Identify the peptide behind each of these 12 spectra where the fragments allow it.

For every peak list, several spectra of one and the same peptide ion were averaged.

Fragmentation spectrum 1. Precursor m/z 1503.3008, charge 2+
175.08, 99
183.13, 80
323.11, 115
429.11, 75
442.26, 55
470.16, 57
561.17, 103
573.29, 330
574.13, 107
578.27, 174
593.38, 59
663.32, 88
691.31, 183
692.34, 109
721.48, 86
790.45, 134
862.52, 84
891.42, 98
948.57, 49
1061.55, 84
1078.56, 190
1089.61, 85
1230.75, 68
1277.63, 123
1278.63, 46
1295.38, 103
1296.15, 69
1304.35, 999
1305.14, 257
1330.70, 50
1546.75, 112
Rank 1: EVGLPPGVLNIVTGLGPDAGAPLSAHPDVDK
Assignment confidence: fairly high, 90%
Marked peaks: 1304.35 y27++, 573.29 y5, 1078.56 y10, 1277.63 y13, 1546.75 y16, 574.13 y5 isotope, 1295.38 y27-H2O++, 721.48 a8, 1089.61 b11, 1061.55 y10-NH3 or a11, 862.52 b9, 593.38 b6, 948.57 a10, 1278.63 y13 isotope

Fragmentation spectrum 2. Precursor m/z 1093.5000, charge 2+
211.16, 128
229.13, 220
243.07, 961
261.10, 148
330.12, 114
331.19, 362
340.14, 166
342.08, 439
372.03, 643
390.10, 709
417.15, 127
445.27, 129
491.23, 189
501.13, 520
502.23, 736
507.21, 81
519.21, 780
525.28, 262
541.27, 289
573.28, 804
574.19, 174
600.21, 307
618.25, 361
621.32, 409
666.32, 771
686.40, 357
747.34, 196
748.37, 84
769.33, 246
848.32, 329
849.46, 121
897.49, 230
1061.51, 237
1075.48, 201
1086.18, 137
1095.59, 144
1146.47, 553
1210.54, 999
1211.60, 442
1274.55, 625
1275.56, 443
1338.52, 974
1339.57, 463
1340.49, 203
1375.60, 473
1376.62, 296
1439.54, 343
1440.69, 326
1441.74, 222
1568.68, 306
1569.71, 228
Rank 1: EFLEVETPM(+15.99)M(+15.99)NM(+15.99)IAGGAAAR
Assignment confidence: high, 99%
Marked peaks: 1338.52 y13, 573.28 y7, 519.21 b4, 502.23 y6, 390.10 b3, 501.13 b4-H2O, 1339.57 y13 isotope, 621.32 y12++, 618.25 b5, 686.40 y8, 1439.54 y14, 848.32 b7, 1440.69 y14 isotope, 600.21 b5-H2O, 1568.68 y15, 1569.71 y15 isotope, 229.13 y2-NH3, 747.34 b6, 491.23 a4, 574.19 y7 isotope, 445.27 y5, 849.46 b7 isotope, 748.37 b6 isotope

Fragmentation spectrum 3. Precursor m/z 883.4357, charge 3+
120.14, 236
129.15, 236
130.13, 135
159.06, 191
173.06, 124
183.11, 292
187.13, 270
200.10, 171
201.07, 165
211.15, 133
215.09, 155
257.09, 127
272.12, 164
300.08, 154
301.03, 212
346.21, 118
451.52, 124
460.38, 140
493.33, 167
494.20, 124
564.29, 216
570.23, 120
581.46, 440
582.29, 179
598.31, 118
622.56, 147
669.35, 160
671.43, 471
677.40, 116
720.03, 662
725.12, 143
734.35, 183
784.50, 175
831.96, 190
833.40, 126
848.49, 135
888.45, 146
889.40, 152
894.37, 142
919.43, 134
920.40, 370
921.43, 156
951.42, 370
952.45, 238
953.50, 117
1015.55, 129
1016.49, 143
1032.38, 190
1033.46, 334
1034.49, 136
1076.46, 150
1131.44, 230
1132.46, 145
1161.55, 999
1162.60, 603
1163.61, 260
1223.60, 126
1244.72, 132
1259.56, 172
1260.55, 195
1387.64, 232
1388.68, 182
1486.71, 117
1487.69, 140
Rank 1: DANFYGGHGIVGAQ(+0.98)VPLGC(+57.02)GLAFAQK
Assignment confidence: fairly high, 95%
Marked peaks: 1161.55 y11, 1162.60 y11 isotope, 581.46 y11++, 951.42 y9, 187.13 b2, 952.45 y9 isotope, 120.14 immonium F, 1131.44 b11, 564.29 y5, 301.03 b3, 1260.55 y12, 159.06 a2, 1032.38 b10, 734.35 y7, 1259.56 b13, 493.33 y4, 1132.46 b11 isotope, 725.12 b7, 894.37 y8, 1487.69 b15, 460.38 b9++, 919.43 b9, 257.09 y2-H2O, 346.21 y3, 677.40 y6

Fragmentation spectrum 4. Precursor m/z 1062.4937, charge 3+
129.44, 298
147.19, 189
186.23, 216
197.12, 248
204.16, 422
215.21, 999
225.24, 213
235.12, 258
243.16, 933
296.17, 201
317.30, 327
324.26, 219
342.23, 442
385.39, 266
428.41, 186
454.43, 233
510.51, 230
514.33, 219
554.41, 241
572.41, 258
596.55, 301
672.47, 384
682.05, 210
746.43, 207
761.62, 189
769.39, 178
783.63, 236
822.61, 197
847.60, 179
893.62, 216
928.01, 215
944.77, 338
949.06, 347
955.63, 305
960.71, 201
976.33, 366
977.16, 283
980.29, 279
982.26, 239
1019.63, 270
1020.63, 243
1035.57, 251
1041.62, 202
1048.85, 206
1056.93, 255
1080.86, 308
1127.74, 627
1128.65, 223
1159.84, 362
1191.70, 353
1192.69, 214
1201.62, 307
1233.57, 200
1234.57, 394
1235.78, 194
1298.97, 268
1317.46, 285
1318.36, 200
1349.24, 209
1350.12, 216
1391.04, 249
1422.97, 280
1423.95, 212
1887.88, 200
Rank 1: ELVFTMFGTHAPDFGAASDGDGDRNM(+15.99)ILGK
Assignment confidence: high, 99%
Marked peaks: 215.21 a2, 243.16 b2, 342.23 b3, 204.16 y2, 1234.57 b11, 976.33 y19++, 1159.84 y23++, 1191.70 y11, 949.06 y27+++, 317.30 y3, 1080.86 y21++, 596.55 y11++, 1422.97 y27++, 1019.63 y9, 1298.97 y25++, 572.41 b5-H2O, 1056.93 precursor-H2O+++, 982.26 y28+++, 510.51 y9++, 324.26 b3-H2O, 186.23 y2-H2O, 928.01 y18++, 1192.69 y11 isotope, 225.24 b2-H2O, 1349.24 y26++, 822.61 y24+++, 147.19 y1, 847.60 y7

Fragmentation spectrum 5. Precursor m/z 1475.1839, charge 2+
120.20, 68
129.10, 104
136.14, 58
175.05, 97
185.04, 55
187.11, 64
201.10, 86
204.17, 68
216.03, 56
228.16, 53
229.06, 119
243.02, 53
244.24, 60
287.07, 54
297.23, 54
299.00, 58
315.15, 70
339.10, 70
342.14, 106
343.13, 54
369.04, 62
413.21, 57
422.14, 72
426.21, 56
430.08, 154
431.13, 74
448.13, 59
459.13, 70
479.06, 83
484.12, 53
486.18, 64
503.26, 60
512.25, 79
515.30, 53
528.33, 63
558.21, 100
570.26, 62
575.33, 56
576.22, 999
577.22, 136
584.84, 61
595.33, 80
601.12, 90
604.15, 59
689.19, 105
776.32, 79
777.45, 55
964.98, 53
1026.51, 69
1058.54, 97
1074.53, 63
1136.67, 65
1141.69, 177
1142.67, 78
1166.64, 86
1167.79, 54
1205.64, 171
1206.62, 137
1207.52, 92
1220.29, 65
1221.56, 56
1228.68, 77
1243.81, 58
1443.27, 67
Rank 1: DLIADSIETVM(+15.99)GAQHYDANISIPGC(+57.02)DK
Assignment confidence: fairly high, 90%
Marked peaks: 576.22 y5, 577.22 y5 isotope, 229.06 b2, 342.14 b3, 689.19 y6, 129.10 y1-H2O, 558.21 y5-H2O, 201.10 a2, 479.06 y4, 776.32 y7, 422.14 y3, 1074.53 y10, 528.33 b5, 136.14 immonium Y, 413.21 b4

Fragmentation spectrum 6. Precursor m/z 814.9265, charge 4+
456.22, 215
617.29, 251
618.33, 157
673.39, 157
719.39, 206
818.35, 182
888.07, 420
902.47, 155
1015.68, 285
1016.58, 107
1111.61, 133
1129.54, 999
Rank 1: EKVVGIDLGTTNSAVAAMEGGKPTIVTNAEGAR
Assignment confidence: low, 60%
Competing matches: other, low, 40%
Marked peaks: 1015.68 y21++, 617.29 y6, 456.22 b4 or b9++, 1111.61 y11-NH3

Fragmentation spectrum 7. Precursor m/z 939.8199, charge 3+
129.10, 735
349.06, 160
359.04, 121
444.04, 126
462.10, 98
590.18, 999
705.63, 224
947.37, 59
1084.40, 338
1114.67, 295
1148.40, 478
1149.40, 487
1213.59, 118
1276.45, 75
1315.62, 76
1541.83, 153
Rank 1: ALN(+0.98)EHHVLLEGTLLKPNM(+15.99)VTPGSDSK
Assignment confidence: low, 55%
Competing matches: other, low, 45%
Marked peaks: 590.18 y6, 129.10 y1-H2O, 1148.40 y11, 1114.67 b20++, 705.63 y20+++ or b13-H2O++, 349.06 y3, 1541.83 b14, 1315.62 b12, 1276.45 y12

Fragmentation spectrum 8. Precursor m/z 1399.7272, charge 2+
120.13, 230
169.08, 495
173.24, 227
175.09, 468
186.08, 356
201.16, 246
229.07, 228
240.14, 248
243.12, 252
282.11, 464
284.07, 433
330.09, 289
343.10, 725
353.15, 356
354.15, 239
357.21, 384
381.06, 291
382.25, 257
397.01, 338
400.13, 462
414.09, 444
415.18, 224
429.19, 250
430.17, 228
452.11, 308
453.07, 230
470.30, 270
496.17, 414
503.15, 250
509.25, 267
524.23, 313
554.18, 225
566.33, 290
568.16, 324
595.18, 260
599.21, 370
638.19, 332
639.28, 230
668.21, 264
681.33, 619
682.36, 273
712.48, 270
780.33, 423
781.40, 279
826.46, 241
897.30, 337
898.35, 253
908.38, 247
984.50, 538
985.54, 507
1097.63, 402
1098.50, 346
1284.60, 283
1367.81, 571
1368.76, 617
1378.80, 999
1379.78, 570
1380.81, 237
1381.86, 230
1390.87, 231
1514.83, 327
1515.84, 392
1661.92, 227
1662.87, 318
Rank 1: ANVDPALVQEVFFGN(+0.98)VLSANLGQAPAR
Assignment confidence: medium, 70%
Competing matches: ANVDPALVQ(+0.98)EVFFGNVLSANLGQAPAR, very low, 25%
The doubt is over which residue is modified.
Marked peaks for the first candidate: 343.10 y3, 681.33 b7, 1368.76 y14, 984.50 y10, 169.08 b2-NH3, 175.09 y1, 400.13 b4, 414.09 y4, 780.33 b8, 1097.63 y11, 1515.84 y15, 599.21 y6, 186.08 b2, 1098.50 y11 isotope, 897.30 y9, 568.16 b6, 1662.87 y16, 524.23 y5-H2O, 682.36 b7 isotope, 712.48 y7, 908.38 b9, 826.46 y8, 1390.87 precursor-H2O++, 120.13 immonium F, 229.07 y2-NH3

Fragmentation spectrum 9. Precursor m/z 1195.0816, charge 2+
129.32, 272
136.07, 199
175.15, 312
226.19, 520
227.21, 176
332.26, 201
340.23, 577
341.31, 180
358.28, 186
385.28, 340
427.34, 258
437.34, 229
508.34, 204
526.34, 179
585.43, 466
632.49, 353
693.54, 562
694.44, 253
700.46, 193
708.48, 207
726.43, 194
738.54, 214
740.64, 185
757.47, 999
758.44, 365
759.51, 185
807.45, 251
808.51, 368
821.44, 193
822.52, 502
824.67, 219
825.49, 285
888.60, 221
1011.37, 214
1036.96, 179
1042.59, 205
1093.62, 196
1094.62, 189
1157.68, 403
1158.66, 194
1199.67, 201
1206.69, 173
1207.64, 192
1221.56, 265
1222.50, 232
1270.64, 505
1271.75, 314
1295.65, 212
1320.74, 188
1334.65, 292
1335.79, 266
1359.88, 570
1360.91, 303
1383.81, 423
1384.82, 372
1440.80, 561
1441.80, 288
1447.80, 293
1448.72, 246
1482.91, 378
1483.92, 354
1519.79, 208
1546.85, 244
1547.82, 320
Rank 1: ETSPQNSVVIIDM(+15.99)AMPM(+15.99)QPLR
Assignment confidence: fairly high, 85%
Competing matches: ETSPQNSVVIIDMAM(+15.99)PM(+15.99)QPLR, very low, 5%
The doubt is over which residue is modified.
Marked peaks for the first candidate: 757.47 y6, 758.44 y6 isotope, 385.28 y3, 175.15 y1, 1447.80 y12, 1334.65 y11, 825.49 b8-H2O, 1335.79 y11 isotope, 1221.56 y10, 1448.72 y12 isotope, 1546.85 y13, 1222.50 y10 isotope, 888.60 y7, 726.43 b7-H2O, 526.34 b5-NH3

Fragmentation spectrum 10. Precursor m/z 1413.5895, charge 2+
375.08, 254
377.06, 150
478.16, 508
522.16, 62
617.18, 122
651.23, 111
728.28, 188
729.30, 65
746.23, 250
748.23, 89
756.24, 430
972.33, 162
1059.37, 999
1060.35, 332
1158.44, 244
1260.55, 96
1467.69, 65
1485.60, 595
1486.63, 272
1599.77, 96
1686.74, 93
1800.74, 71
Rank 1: EAGYETIMMNSNPETVSTDYDTSDR
Assignment confidence: fairly high, 90%
Marked peaks: 1059.37 y9, 1485.60 y13, 478.16 y4, 756.24 y6, 1060.35 y9 isotope, 1486.63 y13 isotope, 746.23 b7-H2O, 1158.44 y10, 972.33 y8, 377.06 y3, 651.23 b6, 1599.77 y14, 1686.74 y15, 1800.74 y16, 1467.69 y13-H2O, 522.16 a5

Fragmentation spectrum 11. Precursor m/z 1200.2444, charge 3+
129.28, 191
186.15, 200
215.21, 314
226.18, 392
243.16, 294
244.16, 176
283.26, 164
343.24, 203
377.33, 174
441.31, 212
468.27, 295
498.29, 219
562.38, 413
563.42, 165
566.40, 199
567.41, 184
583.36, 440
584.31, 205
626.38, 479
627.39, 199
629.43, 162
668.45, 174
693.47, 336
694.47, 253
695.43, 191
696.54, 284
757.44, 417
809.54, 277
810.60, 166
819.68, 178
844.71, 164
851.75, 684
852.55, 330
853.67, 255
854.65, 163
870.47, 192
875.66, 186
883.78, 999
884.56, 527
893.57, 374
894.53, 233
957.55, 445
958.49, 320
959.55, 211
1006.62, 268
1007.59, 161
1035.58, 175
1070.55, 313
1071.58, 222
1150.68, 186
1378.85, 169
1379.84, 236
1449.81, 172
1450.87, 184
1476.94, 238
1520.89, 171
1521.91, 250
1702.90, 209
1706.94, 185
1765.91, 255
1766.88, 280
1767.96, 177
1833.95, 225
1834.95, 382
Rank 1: EIVQDVTLHDLDAANAQPQGGQDILSLMGQM(+15.99)M(+15.99)K
Assignment confidence: fairly high, 90%
Marked peaks: 883.78 y16++, 626.38 y5, 957.55 y8, 757.44 y6, 958.49 y8 isotope, 215.21 a2, 1070.55 y9, 243.16 b2, 1766.88 y16 isotope, 1765.91 y16, 1833.95 b17, 1071.58 y9 isotope, 441.31 y3, 627.39 y5 isotope, 870.47 y7, 129.28 y1-H2O, 1150.68 b10, 1450.87 b13 isotope, 1035.58 b9, 1449.81 b13, 1520.89 b14, 1378.85 b12, 844.71 b16-H2O++

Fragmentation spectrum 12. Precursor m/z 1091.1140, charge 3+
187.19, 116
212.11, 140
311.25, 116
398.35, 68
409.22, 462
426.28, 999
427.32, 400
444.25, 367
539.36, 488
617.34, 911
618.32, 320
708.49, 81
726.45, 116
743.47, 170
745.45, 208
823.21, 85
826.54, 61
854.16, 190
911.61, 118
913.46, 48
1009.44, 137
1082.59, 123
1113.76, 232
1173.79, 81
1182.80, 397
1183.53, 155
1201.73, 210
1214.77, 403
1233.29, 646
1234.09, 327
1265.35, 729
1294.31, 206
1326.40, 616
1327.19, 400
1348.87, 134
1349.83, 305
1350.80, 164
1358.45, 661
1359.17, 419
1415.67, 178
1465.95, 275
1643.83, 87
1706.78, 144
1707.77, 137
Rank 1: DNLTLWTSDM(+15.99)QEDGGDEM(+15.99)RDANKPDEEQ
Assignment confidence: fairly high, 90%
Marked peaks: 426.28 b4-H2O, 617.34 y5, 1265.35 y22++, 1358.45 y23++, 539.36 b5-H2O, 1214.77 y21++, 427.32 b4-H2O isotope, 444.25 b4, 618.32 y5 isotope, 1113.76 y19++, 1201.73 y10, 745.45 y6, 854.16 y15++, 743.47 b6, 1183.53 y10-H2O, 1706.78 y15, 212.11 b2-H2O, 1707.77 y15 isotope, 911.61 y16++, 726.45 b6-NH3, 826.54 b7-H2O

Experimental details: Sample source (organism): Zea mays. The method of fragmentation was HCD. Low-resolution MS/MS; allow 0.5 m/z on fragment masses.